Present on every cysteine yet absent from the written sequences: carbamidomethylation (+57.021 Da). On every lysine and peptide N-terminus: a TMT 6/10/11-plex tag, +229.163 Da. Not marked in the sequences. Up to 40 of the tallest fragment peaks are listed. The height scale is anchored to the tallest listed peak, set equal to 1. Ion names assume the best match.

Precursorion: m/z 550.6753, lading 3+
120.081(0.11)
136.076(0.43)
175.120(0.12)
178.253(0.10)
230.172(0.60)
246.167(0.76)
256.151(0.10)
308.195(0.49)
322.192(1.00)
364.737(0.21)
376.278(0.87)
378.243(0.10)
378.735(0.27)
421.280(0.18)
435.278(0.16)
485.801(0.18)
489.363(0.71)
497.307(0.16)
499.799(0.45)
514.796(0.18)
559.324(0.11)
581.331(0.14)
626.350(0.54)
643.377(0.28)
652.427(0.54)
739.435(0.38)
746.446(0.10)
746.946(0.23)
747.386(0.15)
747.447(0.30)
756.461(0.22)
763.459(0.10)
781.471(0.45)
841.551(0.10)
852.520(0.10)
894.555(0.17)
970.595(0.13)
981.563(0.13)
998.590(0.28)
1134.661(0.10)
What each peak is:
ion	m/z
y1 +K	376.278
y2 +L	489.363
y3 +Y	652.427
y4 +E	781.471
y5 +I	894.555
b3 +RQE	643.377
b3^2+	322.192
b4 +I	756.461
b4^2+	378.735
b5^2+ +I	435.278
b6 +E	998.590
b6^2+	499.799
b7^2+ +Y	581.331
y4-H2O	763.459
b2-NH3	497.307
b3-NH3	626.350
b4-NH3	739.435
b5-NH3	852.520
b6-NH3	981.563
a6	970.595
imm. Y	136.076
cleaved tag	230.172
Shortlist:
1) RQEIIEYLK (prob. 99%)
Modified residues: only the fixed ones | Monoisotopic mass: 1648.9918 Da | Explained intensity: 69% | Source protein: Methyltransferase FkbM family (Dhaf_4179, B8FTU5) | Residues: 108-116 | Neutral mass: 1649.004 Da | Stretches of unproven order: R1-E3

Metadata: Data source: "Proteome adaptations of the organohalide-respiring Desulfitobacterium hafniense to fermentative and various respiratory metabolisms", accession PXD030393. The sample comes from Desulfitobacterium hafniense DCB-2. Sample details: strain: DCB-2; material: cells; extract: OFF-Gel peptide fraction; fraction: 07. Digestion was done with trypsin. MS/MS on Orbitrap Fusion Lumos, fragmentation by HCD.